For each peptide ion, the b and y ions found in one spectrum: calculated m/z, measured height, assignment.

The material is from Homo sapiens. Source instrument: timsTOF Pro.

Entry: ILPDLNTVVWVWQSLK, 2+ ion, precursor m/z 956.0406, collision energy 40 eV
347.229=100 "y3"
661.367=66 "y5"
760.435=36 "y6"
866.498=61 "b8"
946.515=51 "y7"
1045.583=48 "y8"

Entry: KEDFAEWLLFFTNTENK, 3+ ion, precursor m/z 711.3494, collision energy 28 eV
261.156=100 "y2"
453.703=43 "b7(2+)"
491.246=48 "y4"
510.245=5 "b8(2+)"
520.240=79 "b4"
605.289=37 "y5"
613.824=72 "y10(2+)"
640.322=39 "b10(2+)"
706.337=80 "y6"
720.320=10 "b6"
764.380=63 "b12(2+)"
853.405=50 "y7"
906.399=20 "b7"
993.468=60 "b16(2+)"
1000.473=47 "y8"
1002.473=23 "y16(2+)"
1019.483=42 "b8"
1113.557=50 "y9"
1132.567=20 "b9"
1279.636=24 "b10"

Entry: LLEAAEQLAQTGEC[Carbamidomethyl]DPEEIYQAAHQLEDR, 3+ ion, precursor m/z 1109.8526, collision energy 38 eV
290.146=89 "y2"
615.797=58 "y10(2+)"
627.335=100 "b6"
755.393=42 "b7"
849.908=8 "y14(2+)"
868.477=62 "b8"
939.515=9 "b9"
987.437=98 "y16(2+)"
1051.958=65 "y17(2+)"
1067.573=68 "b10"
1080.469=73 "y18(2+)"
1130.992=73 "y19(2+)"
1230.540=69 "y21(2+)"
1287.082=78 "y22(2+)"

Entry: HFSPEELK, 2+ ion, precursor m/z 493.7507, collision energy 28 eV
260.197=24 "y2"
285.135=38 "b2"
372.167=100 "b3"
389.239=21 "y3"
469.219=25 "b4"
518.282=18 "y4"
598.262=55 "b5"
615.335=61 "y5"
702.367=58 "y6"
727.305=45 "b6"
840.389=15 "b7"
849.435=35 "y7"